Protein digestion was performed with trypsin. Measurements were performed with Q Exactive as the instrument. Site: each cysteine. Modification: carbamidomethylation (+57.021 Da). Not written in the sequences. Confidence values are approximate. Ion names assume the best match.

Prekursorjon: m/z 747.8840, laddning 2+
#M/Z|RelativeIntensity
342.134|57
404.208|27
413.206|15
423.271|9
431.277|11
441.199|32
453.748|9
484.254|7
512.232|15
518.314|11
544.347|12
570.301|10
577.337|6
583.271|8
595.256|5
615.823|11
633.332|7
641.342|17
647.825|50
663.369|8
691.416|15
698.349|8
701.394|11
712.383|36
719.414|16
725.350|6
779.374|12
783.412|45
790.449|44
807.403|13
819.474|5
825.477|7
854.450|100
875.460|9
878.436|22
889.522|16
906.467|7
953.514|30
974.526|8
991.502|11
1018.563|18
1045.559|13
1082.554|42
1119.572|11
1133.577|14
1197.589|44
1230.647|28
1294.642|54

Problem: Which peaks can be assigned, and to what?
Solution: y4 = 570.301; y5 = 641.342; y7 = 783.412; y8 = 854.450; y9 = 953.514; y10 = 1082.554; y11 = 1197.589; y12 = 1294.642; y12++ = 647.825; y13++ = 698.349; b4 = 413.206; y5-CH4SO = 577.337; y7-CH4SO = 719.414; y8-CH4SO = 790.449; y9-CH4SO = 889.522; y10-CH4SO = 1018.563; y12-CH4SO = 1230.647; y12-CH4SO++ = 615.823; int. PDE = 342.134; int. PDEV = 441.199

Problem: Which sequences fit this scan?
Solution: VTPDEVAAAAM[+15.9949]YLK, high, 99%

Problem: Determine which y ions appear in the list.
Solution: y4, y5, y7, y8, y9, y10, y11, y12 and y13.

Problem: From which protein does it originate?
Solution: Mitochondrial proton/calcium exchanger protein (LETM1, F4J9G6), residues 694 to 707; the same sequence is also encoded elsewhere (other genes: 3).

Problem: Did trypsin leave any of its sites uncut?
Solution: No site was missed.